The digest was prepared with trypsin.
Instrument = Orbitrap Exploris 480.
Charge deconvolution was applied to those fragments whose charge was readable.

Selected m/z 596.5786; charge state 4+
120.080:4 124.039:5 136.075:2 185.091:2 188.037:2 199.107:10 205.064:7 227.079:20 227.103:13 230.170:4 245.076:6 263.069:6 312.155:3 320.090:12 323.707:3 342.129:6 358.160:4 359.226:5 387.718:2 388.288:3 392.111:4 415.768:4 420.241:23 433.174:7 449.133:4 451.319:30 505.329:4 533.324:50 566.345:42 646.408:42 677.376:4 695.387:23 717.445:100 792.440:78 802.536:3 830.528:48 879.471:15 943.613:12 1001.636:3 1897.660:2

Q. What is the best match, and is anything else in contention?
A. (+304.21)-DIIAILGM(+15.99)DELSPEDK(+304.21)
Reliability: almost certain
Alternatives: nothing close

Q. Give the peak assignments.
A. 185.091 (SP internal), 199.107 (PE-CO internal), 205.064 (GM(+15.99) internal), 227.103 (PE internal), 245.076 (DE internal), 263.069 (M(+15.99)D internal), 320.090 (GM(+15.99)D internal), 342.129 (PED internal), 358.160 (DEL internal), 387.718 (y4-H2O²⁺), 392.111 (M(+15.99)DE internal), 420.241 (b1), 433.174 (LGM(+15.99)D internal), 449.133 (GM(+15.99)DE internal), 451.319 (y1), 505.329 (a2), 533.324 (b2), 566.345 (y2), 646.408 (b3), 677.376 (y3-H2O), 695.387 (y3), 717.445 (b4), 792.440 (y4), 802.536 (a5), 830.528 (b5), 879.471 (y5), 943.613 (b6)

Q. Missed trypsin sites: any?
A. None present.

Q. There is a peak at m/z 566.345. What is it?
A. m/z 566.345 represents y2, namely the last 2 residues (DK), charge 1+.

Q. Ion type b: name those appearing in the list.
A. b1, b2, b3, b4, b5 and b6.